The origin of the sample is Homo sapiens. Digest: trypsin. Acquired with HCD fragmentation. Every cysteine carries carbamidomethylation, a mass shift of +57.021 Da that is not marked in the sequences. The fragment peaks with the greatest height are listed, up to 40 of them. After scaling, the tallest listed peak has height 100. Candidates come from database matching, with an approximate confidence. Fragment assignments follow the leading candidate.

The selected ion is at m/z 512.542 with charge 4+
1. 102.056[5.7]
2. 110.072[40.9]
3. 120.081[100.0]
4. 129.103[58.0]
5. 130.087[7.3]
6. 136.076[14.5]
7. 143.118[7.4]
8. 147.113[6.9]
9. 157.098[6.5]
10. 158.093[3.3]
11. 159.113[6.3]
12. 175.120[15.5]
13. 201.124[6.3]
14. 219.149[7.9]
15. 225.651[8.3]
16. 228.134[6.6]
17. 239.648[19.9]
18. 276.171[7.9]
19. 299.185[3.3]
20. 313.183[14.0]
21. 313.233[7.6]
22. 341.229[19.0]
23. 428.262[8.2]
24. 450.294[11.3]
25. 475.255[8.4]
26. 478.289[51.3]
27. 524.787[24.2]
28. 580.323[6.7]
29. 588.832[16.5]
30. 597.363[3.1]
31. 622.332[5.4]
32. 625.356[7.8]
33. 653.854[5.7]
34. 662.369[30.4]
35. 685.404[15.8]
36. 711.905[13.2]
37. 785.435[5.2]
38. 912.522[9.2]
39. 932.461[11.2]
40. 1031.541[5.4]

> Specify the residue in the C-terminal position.
The residue is arginine (R).

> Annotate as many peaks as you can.
| m/z | ion |
|---|---|
| 110.072 | Imm-H |
| 120.081 | Imm-F |
| 129.103 | int(VG-CO) |
| 157.098 | int(VG) |
| 158.093 | y1-NH3 |
| 175.120 | y1 |
| 239.648 | b4^2 |
| 276.171 | int(FK) |
| 313.183 | b5^2 |
| 313.233 | a3 |
| 341.229 | b3 |
| 450.294 | a4 |
| 475.255 | y4 |
| 478.289 | b4 |
| 524.787 | y9^2 |
| 580.323 | y10-NH3^2 |
| 588.832 | y10^2 |
| 597.363 | a5 |
| 622.332 | y5 |
| 625.356 | b5 |
| 653.854 | y11-NH3^2 |
| 662.369 | y11^2 |
| 711.905 | y12^2 |
| 785.435 | y13^2 |
| 932.461 | y8-NH3 |
| 1031.541 | y9-NH3 |

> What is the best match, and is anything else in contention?
RALHFVFKVGNRFQTAR, 99%

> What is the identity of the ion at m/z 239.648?
m/z 239.648 corresponds to b4^2, i.e. the first 4 residues (RALH), charge 2+.

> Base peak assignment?
m/z 120.081 is labelled Imm-F, which refers to the immonium ion of phenylalanine.

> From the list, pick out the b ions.
b3, b4 and b5.

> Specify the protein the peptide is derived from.
Glyoxalase domain-containing protein 4 (GLOD4, Q9HC38), residues 5 to 21.